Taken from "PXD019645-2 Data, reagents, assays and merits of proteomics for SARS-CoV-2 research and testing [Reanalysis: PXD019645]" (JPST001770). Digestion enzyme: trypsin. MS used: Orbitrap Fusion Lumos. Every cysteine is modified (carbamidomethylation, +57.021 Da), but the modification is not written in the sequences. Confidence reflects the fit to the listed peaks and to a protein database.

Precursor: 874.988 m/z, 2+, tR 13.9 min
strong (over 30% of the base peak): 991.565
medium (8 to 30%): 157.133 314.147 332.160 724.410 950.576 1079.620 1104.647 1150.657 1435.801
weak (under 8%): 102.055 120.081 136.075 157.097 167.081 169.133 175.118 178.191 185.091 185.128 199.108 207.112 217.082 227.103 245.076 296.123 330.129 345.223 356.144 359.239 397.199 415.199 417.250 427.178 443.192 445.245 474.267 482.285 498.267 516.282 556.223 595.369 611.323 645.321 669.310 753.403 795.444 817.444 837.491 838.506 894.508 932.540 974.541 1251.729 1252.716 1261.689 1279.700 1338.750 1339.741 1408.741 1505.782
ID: ALEPSFLPVAELHGLR, probability 0.99
Mods: none
Molecular formula: C81H129N21O22
Calculated monoisotopic mass: 1747.9621 Da
Backbone bonds with an ion: 13 of 15
Observed mass: 1747.961 Da
Residues the ladder does not order: A1-L2, G14-L15
Matched peaks: 102.055 = immonium E | 120.081 = immonium F | 157.097 = PS-CO internal | 157.133 = a2 | 167.081 = PS-H2O internal | 175.118 = y1 | 185.091 = PS internal | 185.128 = b2 | 199.108 = EP-CO internal | 227.103 = EP internal | 314.147 = PSF-H2O internal | 332.160 = PSF internal | 345.223 = y3 | 445.245 = PSFL internal | 482.285 = y4 | 595.369 = y5 | 645.321 = b6 | 724.410 = y6 | 795.444 = y7 | 894.508 = y8 | 974.541 = y9-NH3 | 991.565 = y9 | 1104.647 = y10 | 1251.729 = y11 | 1338.750 = y12 | 1435.801 = y13